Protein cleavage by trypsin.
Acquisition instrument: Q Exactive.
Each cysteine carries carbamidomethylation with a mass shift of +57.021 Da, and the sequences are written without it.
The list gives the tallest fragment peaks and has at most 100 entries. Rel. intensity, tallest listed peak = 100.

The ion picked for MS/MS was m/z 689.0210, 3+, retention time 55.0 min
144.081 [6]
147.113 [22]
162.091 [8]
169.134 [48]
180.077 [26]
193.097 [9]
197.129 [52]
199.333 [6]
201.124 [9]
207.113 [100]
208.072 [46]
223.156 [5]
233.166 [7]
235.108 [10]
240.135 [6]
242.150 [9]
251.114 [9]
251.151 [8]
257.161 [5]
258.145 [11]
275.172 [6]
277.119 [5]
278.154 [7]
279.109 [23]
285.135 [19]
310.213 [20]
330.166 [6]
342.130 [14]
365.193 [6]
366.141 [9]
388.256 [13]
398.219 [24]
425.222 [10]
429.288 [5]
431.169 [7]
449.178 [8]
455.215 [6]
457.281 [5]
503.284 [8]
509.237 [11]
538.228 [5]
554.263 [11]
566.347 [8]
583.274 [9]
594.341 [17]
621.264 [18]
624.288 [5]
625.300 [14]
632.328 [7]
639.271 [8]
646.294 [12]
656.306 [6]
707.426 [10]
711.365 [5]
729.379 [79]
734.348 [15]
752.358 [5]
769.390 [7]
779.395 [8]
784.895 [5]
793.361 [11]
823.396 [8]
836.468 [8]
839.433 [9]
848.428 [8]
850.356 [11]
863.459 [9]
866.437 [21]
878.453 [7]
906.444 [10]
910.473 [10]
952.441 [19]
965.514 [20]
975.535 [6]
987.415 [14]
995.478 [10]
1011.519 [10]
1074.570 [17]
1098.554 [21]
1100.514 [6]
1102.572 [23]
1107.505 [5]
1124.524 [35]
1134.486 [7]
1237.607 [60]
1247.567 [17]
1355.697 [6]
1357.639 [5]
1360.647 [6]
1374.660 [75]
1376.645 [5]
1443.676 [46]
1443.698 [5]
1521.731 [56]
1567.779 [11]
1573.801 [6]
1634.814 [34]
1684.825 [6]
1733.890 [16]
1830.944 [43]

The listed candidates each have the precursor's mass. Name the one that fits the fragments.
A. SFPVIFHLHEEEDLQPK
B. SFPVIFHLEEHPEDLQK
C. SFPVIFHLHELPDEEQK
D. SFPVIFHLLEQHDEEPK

It is B, SFPVIFHLEEHPEDLQK. b and y ions matched to peaks: 11 for A, 17 for B, 10 for C and 9 for D.

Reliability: 99%
Fragment ions: 207.113 a2; 729.379 y6; 1374.660 y11; 1237.607 y10; 1521.731 y12; 197.129 PV internal; 169.134 PV-CO internal; 1830.944 y15; 1124.524 y9; 1634.814 y13; 398.219 IFH internal; 147.113 y1; 866.437 y7; 310.213 PVI internal; 285.135 FH internal; 594.341 PVIFH internal; 1733.890 y14; 342.130 PED internal; 388.256 y3; 509.237 HLEE internal; 258.145 y2-NH3; 707.426 PVIFHL internal; 235.108 b2; 995.478 y8; 242.150 LQ internal; 583.274 PEDLQ internal; 251.151 HL internal; 848.428 y7-H2O; 503.284 y4; 632.328 y5; 455.215 PEDL internal; 275.172 y2; 365.193 y6^2; 257.161 y2-H2O; 752.358 y12-H2O^2; 223.156 HL-CO internal; 1107.505 y9-NH3; 711.365 y6-H2O; 457.281 FPVI internal; 1357.639 y11-NH3